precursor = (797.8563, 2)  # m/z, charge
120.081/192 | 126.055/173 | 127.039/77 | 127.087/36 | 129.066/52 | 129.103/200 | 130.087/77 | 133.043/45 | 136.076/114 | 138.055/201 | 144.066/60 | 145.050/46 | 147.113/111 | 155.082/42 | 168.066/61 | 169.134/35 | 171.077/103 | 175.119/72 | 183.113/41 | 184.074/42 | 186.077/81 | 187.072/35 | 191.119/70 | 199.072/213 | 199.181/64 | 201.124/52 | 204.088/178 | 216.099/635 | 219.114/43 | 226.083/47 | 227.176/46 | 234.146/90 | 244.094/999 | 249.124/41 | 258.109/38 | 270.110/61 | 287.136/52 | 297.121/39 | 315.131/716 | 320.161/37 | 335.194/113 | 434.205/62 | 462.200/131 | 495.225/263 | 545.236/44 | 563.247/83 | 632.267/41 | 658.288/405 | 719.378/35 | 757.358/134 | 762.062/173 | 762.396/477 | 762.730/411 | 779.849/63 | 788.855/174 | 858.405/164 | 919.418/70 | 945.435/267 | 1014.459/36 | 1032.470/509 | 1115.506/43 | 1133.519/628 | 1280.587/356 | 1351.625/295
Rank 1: [+57.0215]-GEAFTSSTVYC[+57.0215]TSK (favoured, 65%) / GE[+57.0215]AFTSSTVYC[+57.0215]TSK (outside chance, 5%)
Localization is not certain.
Peak assignments for the leading candidate: immonium F at 120.08; y1-H2O at 129.10; y1-NH3 at 130.09; immonium C(cam) at 133.04; immonium Y at 136.08; y1 at 147.11; int TV-H2O at 183.11; int AF-CO at 191.12; int TV at 201.12; a2 at 216.10; int AF at 219.11; b2-H2O at 226.08; y2 at 234.15; b2 at 244.09; int FT at 249.12; a3 at 287.14; b3-H2O at 297.12; b3 at 315.13; int AFT at 320.16; y3 at 335.19; a4 at 434.21; b4 at 462.20; y4 at 495.23; b5-H2O at 545.24; b5 at 563.25; b6-H2O at 632.27; y5 at 658.29; y6 at 757.36; prec-H2O++ at 788.86; y7 at 858.41; b9-H2O at 919.42; y8 at 945.44; y9-H2O at 1014.46; y9 at 1032.47; y10-H2O at 1115.51; y10 at 1133.52; y11 at 1280.59; y12 at 1351.63

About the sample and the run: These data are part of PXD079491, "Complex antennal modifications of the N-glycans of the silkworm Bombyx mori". Sample source (organism): Bombyx mori. The sample: extract: HILIC glycopeptide enrichment, trypsin in-solution digest. Peptides were produced with trypsin as the protease. Mass spectrometer Q Exactive HF, fragmentation HCD.